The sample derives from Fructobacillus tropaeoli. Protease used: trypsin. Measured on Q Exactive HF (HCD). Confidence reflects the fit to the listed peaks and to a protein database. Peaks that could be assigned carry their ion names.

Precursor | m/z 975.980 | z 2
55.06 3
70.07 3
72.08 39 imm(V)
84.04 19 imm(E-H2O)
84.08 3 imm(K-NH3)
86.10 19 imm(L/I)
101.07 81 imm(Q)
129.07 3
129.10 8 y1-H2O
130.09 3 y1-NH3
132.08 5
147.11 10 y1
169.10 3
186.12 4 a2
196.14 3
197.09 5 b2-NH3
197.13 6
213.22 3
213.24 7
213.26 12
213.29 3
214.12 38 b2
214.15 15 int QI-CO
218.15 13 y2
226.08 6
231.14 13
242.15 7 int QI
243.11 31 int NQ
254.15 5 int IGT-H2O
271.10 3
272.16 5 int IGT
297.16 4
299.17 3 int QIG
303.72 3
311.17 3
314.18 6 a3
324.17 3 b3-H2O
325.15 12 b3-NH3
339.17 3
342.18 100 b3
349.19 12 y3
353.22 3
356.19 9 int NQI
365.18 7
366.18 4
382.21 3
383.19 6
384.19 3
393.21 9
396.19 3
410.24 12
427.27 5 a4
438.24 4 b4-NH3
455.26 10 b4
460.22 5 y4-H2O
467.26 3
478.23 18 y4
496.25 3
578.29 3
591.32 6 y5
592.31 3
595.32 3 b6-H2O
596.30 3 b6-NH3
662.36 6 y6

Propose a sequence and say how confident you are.
VNQIGTLSETMDAIEMAK - near certain, 99%

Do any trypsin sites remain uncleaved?
No, none.